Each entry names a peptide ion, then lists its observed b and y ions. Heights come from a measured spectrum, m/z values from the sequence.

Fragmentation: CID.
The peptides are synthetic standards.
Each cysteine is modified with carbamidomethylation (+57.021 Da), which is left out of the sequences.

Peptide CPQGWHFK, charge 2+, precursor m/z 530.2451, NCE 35
  258.0907 / 240 b2
  294.1812 / 508 y2
  309.1634 / 14 y4++
  337.6741 / 5 y5++
  383.6581 / 287 b6++
  386.1493 / 472 b3
  401.7034 / 291 y6++
  431.2401 / 439 y3
  443.1707 / 274 b4
  450.2298 / 638 y7++
  457.1923 / 312 b7++
  617.3195 / 181 y4
  629.2501 / 153 b5
  674.3409 / 1000 y5
  766.3090 / 531 b6
  802.3995 / 405 y6
  899.4523 / 75 y7
  913.3774 / 348 b7

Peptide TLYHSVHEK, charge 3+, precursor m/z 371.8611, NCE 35
  147.1128 / 4 y1
  207.1108 / 4 y3++
  215.1390 / 96 b2
  256.6450 / 1 y4++
  258.1343 / 8 b4++
  276.1554 / 7 y2
  300.1610 / 15 y5++
  351.1845 / 8 b6++
  368.6905 / 1 y6++
  378.2024 / 1 b3
  413.2143 / 13 y3
  419.7140 / 7 b7++
  450.2221 / 1000 y7++
  484.2352 / 14 b8++
  506.7642 / 110 y8++
  512.2827 / 8 y4
  515.2612 / 3 b4
  599.3148 / 41 y5
  602.2933 / 1 b5
  701.3617 / 1 b6
  736.3737 / 3 y6
  838.4206 / 1 b7

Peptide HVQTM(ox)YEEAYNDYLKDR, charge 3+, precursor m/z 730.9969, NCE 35
  237.1346 / 138 b2
  266.1661 / 9 y4++
  290.1459 / 39 y2
  307.1418 / 10 b5++
  347.6978 / 159 y5++
  365.1932 / 27 b3
  388.6734 / 8 b6++
  405.2112 / 19 y6++
  418.2408 / 92 y3
  453.1947 / 40 b7++
  462.2327 / 92 y7++
  466.2408 / 22 b4
  517.7160 / 79 b8++
  531.3250 / 125 y4
  543.7643 / 95 y8++
  553.2346 / 59 b9++
  579.2829 / 105 y9++
  613.2762 / 154 b5
  634.7662 / 30 b10++
  643.8042 / 78 y10++
  694.3882 / 139 y5
  708.3255 / 19 y11++
  749.3012 / 32 b12++
  776.3396 / 96 b6
  789.8572 / 51 y12++
  809.4152 / 174 y6
  830.8328 / 33 b13++
  887.3749 / 136 b14++
  905.3822 / 131 b7
  913.8987 / 237 y14++
  923.4581 / 264 y7
  951.4224 / 11 b15++
  977.9280 / 1000 y15++
  1008.9359 / 262 b16++
  1027.4622 / 350 y16++
  1034.4248 / 123 b8
  1086.5215 / 176 y8
  1105.4619 / 159 b9
  1157.5586 / 96 y9
  1268.5253 / 41 b10
  1286.6012 / 76 y10
  1382.5681 / 5 b11
  1415.6438 / 6 y11
  1497.5951 / 31 b12
  1578.7070 / 5 y12
  1660.6584 / 2 b13
  1725.7424 / 2 y13
  1773.7424 / 6 b14

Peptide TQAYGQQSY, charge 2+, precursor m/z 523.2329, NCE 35
  182.0812 / 549 y1
  230.1135 / 329 b2
  269.1132 / 744 y2
  301.1506 / 646 b3
  397.1718 / 893 y3
  464.2140 / 1000 b4
  521.2354 / 1 b5
  582.2518 / 800 y5
  649.2940 / 850 b6
  745.3151 / 767 y6
  777.3526 / 897 b7
  816.3522 / 81 y7
  864.3846 / 944 b8
  944.4108 / 1 y8

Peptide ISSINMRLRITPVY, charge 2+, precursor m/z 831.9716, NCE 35
  281.1496 / 42 y2
  288.1554 / 45 b3
  378.2024 / 373 y3
  401.2395 / 26 b4
  431.2633 / 36 y7++
  458.2577 / 18 b8++
  479.2500 / 176 y4
  509.3138 / 48 y8++
  515.2824 / 119 b5
  536.3082 / 567 b9++
  574.8340 / 164 y9++
  592.3341 / 166 y5
  592.8502 / 166 b10++
  631.8555 / 189 y10++
  643.3741 / 281 b11++
  646.3229 / 52 b6
  688.3976 / 163 y11++
  691.9005 / 135 b12++
  731.9136 / 338 y12++
  741.4347 / 1000 b13++
  748.4352 / 304 y6
  775.4296 / 184 y13++
  802.4240 / 382 b7
  861.5193 / 537 y7
  915.5081 / 126 b8
  1017.6204 / 51 y8
  1071.6091 / 104 b9
  1148.6609 / 37 y9
  1184.6932 / 27 b10
  1262.7037 / 56 y10
  1285.7408 / 11 b11
  1375.7878 / 11 y11
  1382.7937 / 17 b12
  1462.8198 / 19 y12
  1481.8621 / 9 b13
  1549.8519 / 1 y13

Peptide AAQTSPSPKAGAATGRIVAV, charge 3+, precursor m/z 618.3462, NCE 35
  189.1234 / 60 y2
  271.1401 / 17 b3
  288.1918 / 10 y3
  307.7029 / 1 y6++
  358.2267 / 11 y7++
  372.1878 / 27 b4
  393.7452 / 10 y8++
  401.2758 / 6 y4
  429.2638 / 3 y9++
  434.7298 / 2 b9++
  457.7745 / 2 y10++
  459.2198 / 189 b5
  470.2484 / 7 b10++
  493.2931 / 2 y11++
  498.7591 / 11 b11++
  534.2776 / 65 b12++
  556.2725 / 162 b6
  557.3406 / 16 y12++
  557.3770 / 16 y5
  569.7962 / 124 b13++
  605.8669 / 4 y13++
  614.3984 / 6 y6
  643.3046 / 6 b7
  649.3830 / 16 y14++
  697.9094 / 505 y15++
  715.4461 / 91 y7
  726.8813 / 20 b16++
  740.3574 / 2 b8
  741.4254 / 130 y16++
  783.4233 / 193 b17++
  786.4832 / 38 y8
  791.9492 / 181 y17++
  832.9576 / 1000 b18++
  855.9785 / 28 y18++
  857.5203 / 9 y9
  868.4523 / 675 b9
  868.4761 / 675 b19++
  891.4971 / 1 y19++
  914.5418 / 8 y10
  939.4894 / 4 b10
  985.5789 / 1 y11
  996.5109 / 7 b11
  1067.5480 / 10 b12
  1113.6738 / 1 y12
  1138.5851 / 7 b13
  1296.6543 / 1 b15
  1394.8114 / 1 y15

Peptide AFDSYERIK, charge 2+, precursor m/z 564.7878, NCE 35
  219.1128 / 239 b2
  260.1969 / 35 y2
  273.1739 / 1 y4++
  334.1397 / 222 b3
  354.7056 / 36 y5++
  398.2216 / 754 y6++
  416.2980 / 404 y3
  421.1718 / 99 b4
  435.1931 / 32 b7++
  455.7351 / 828 y7++
  491.7351 / 11 b8++
  529.2693 / 482 y8++
  545.3406 / 398 y4
  584.2351 / 34 b5
  708.4039 / 401 y5
  713.2777 / 65 b6
  795.4359 / 777 y6
  869.3788 / 215 b7
  910.4629 / 1000 y7
  982.4629 / 434 b8
  1057.5312 / 14 y8

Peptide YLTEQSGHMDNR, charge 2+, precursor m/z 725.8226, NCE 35
  277.1547 / 41 b2
  289.1619 / 597 y2
  378.2024 / 61 b3
  404.1888 / 95 y3
  408.6745 / 18 y7++
  458.7116 / 22 b8++
  507.2449 / 77 b4
  524.2318 / 66 b9++
  535.2293 / 158 y4
  537.2251 / 94 y9++
  587.7489 / 542 y10++
  644.2910 / 19 y11++
  672.2882 / 451 y5
  729.3097 / 19 y6
  779.3570 / 13 b7
  816.3417 / 407 y7
  916.4159 / 181 b8
  944.4003 / 230 y8
  1047.4564 / 161 b9
  1073.4429 / 93 y9
  1162.4834 / 1000 b10
  1174.4906 / 208 y10
  1276.5262 / 70 b11

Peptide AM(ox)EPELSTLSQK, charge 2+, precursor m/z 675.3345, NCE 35
  219.0798 / 96 b2
  275.1714 / 17 y2
  332.1872 / 2 y6++
  348.1224 / 217 b3
  362.2034 / 144 y3
  445.1751 / 9 b4
  453.2505 / 9 y8++
  475.2875 / 60 y4
  501.7769 / 33 y9++
  566.2982 / 63 y10++
  574.2177 / 40 b5
  576.3351 / 97 y5
  639.8159 / 43 y11++
  663.3672 / 249 y6
  687.3018 / 101 b6
  774.3339 / 53 b7
  776.4512 / 82 y7
  875.3815 / 22 b8
  905.4938 / 27 y8
  988.4656 / 109 b9
  1002.5466 / 1000 y9
  1075.4976 / 20 b10
  1131.5892 / 404 y10
  1203.5562 / 61 b11

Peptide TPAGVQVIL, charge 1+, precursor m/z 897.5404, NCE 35
  270.1448 / 3 b3
  327.1663 / 17 b4
  344.2544 / 2 y3
  426.2347 / 77 b5
  472.3130 / 33 y4
  554.2933 / 108 b6
  571.3813 / 3 y5
  628.4028 / 6 y6
  653.3617 / 623 b7
  699.4399 / 15 y7
  766.4457 / 1000 b8
  796.4927 / 17 y8

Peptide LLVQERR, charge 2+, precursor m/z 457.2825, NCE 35
  175.1190 / 496 y1
  227.1754 / 375 b2
  294.6642 / 56 y4++
  326.2438 / 77 b3
  331.2201 / 1000 y2
  344.1985 / 309 y5++
  370.2267 / 11 b6++
  400.7405 / 230 y6++
  460.2627 / 4 y3
  583.3450 / 342 b5
  588.3212 / 115 y4
  687.3896 / 130 y5
  739.4461 / 335 b6
  800.4737 / 14 y6

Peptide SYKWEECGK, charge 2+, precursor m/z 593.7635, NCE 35
  204.1343 / 15 y2
  247.1074 / 3 y4++
  251.1026 / 24 b2
  311.6287 / 1 y5++
  364.1649 / 143 y3
  379.1976 / 40 b3
  412.1847 / 2 b6++
  468.7158 / 649 y7++
  492.2000 / 4 b7++
  493.2075 / 118 y4
  550.2475 / 95 y8++
  565.2769 / 161 b4
  622.2501 / 265 y5
  694.3195 / 70 b5
  808.3294 / 1000 y6
  823.3621 / 95 b6
  936.4244 / 220 y7
  983.3928 / 28 b7
  1040.4142 / 25 b8
  1099.4877 / 2 y8

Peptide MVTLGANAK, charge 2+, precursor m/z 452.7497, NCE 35
  147.1128 / 3 y1
  218.1499 / 4 y2
  231.1162 / 324 b2
  287.1714 / 4 y6++
  332.1638 / 114 b3
  332.1928 / 114 y3
  337.6952 / 48 y7++
  387.2294 / 10 y8++
  403.2299 / 38 y4
  445.2479 / 71 b4
  460.2514 / 257 y5
  502.2694 / 21 b5
  573.3065 / 139 b6
  573.3355 / 139 y6
  674.3832 / 1000 y7
  687.3494 / 4 b7
  758.3865 / 4 b8
  773.4516 / 56 y8